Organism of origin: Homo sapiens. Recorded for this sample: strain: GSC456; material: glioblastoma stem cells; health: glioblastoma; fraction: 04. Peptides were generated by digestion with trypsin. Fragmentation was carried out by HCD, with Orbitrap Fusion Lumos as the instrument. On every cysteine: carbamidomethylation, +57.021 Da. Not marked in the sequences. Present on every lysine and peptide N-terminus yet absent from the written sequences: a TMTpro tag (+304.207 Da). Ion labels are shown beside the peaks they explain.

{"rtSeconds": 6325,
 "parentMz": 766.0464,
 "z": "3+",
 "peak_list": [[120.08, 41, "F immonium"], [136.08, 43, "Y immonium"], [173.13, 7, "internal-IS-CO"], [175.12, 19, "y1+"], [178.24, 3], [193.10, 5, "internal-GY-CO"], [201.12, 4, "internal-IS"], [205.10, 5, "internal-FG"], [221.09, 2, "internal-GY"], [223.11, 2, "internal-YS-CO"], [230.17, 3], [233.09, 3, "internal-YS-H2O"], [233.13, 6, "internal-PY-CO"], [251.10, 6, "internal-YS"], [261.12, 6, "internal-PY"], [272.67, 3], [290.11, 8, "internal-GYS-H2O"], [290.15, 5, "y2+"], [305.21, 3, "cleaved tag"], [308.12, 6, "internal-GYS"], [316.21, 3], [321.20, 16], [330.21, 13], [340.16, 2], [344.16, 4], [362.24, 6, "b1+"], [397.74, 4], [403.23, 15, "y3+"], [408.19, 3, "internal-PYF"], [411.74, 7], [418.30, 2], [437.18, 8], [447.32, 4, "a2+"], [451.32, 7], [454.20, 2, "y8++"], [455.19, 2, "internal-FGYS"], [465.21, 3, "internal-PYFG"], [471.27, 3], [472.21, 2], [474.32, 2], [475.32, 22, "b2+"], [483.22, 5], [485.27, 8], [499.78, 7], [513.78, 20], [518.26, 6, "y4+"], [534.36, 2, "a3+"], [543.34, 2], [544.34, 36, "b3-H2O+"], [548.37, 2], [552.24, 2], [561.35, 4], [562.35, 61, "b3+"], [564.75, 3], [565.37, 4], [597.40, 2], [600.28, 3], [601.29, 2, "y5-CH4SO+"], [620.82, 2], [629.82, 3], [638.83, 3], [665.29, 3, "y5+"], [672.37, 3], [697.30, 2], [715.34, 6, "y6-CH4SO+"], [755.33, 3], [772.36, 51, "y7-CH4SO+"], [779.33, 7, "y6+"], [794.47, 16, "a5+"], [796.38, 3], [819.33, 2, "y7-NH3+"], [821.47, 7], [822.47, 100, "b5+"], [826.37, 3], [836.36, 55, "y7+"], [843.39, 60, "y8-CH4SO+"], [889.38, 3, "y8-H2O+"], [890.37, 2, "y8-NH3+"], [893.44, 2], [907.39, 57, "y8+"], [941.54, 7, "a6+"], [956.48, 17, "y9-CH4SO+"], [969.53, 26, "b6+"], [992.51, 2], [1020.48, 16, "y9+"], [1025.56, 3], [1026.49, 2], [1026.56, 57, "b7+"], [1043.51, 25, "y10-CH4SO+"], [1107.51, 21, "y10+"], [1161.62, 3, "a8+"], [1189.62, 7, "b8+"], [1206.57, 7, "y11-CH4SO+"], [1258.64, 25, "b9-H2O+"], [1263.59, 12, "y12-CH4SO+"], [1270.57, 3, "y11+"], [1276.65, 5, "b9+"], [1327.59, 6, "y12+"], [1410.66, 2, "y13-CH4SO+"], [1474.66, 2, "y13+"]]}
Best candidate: GISPYFGYSIAGNM[Oxidation]DLDR
Certainty: 99%
PTMs: oxidation on M14 | Precursor mass error: +0.3 ppm | Share of listed intensity explained: 84% | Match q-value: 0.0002 | Neutral mass: 2295.117 Da | Order taken from the database: P4-Y5